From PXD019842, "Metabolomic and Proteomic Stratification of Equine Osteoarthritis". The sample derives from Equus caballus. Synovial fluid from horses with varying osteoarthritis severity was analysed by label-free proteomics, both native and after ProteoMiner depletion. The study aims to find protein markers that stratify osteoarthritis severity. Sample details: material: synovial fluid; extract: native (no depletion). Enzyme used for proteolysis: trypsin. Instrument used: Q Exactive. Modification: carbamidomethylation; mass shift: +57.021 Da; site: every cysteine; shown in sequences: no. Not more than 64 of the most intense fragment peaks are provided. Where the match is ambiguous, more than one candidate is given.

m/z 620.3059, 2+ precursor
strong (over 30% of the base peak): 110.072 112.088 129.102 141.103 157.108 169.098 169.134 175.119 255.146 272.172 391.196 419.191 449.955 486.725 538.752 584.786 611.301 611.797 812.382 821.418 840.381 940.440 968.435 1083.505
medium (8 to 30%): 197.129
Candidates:
  APVEHFHQPR and a sodium ion in place of a proton (+21.982 Da), position not fixed by the fragments (confidence 90%)
From protein: Alpha-2-macroglobulin (A2M, F6RI47); Residues: 1194-1203
Matched peaks:
| m/z | ion |
|---|---|
| 110.07 | immonium H |
| 112.09 | immonium R-NH3 |
| 141.10 | a2 |
| 157.11 | y1-H2O |
| 169.10 | b2 |
| 169.13 | internal-PV-CO |
| 175.12 | y1 |
| 197.13 | internal-PV |
| 255.15 | y2-NH3 |
| 272.17 | y2 |
| 391.20 | a4 |
| 419.19 | b4 |
| 486.73 | y7^2 |
| 584.79 | y9^2 |
| 611.30 | precursor-H2O^2 |
| 611.80 | precursor-NH3^2 |
| 812.38 | a7 |
| 821.42 | y6 |
| 840.38 | b7 |
| 940.44 | a8 |
| 968.44 | b8 |